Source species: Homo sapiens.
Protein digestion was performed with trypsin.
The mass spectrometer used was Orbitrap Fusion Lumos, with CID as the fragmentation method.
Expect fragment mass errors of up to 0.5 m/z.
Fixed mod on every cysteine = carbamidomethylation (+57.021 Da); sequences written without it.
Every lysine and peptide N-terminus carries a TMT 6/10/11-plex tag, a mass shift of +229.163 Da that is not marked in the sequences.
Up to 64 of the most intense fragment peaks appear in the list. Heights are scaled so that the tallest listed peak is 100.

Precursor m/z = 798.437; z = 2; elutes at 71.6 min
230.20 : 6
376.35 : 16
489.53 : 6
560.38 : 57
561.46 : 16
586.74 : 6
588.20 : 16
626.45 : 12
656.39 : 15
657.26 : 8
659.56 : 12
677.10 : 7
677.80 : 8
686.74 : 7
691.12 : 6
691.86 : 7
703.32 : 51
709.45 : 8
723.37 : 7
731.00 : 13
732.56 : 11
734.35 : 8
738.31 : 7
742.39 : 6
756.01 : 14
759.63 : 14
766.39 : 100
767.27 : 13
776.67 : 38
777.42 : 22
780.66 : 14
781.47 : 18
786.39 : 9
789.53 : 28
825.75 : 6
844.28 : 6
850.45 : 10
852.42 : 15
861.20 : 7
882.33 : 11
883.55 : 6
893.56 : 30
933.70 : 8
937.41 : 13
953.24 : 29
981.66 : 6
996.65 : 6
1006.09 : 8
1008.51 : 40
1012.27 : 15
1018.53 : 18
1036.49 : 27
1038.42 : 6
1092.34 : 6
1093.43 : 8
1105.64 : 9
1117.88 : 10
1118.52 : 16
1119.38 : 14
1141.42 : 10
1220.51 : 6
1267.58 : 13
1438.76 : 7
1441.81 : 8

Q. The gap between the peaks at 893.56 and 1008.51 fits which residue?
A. The step is 114.95; aspartate (D) has residue mass 115.03 and matches it.

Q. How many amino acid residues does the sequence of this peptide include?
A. 11 residues in total.

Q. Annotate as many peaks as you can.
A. 376.35 is y1; 560.38 is y3; 659.56 is y4; 893.56 is y6; 1008.51 is y7; 1267.58 is y10; 588.20 is b4; 703.32 is b5; 850.45 is b6; 937.41 is b7; 1036.49 is b8; 1220.51 is b10; 1018.53 is b8-18; 1105.64 is y8-18 or a9; 789.53 is p-18^2+; 561.46 is y3 isotope

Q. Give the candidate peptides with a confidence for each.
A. VSGDDFSVPSK (99%)

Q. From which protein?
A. Transcription termination factor 1 (TTF1, Q15361), residues 402 to 412.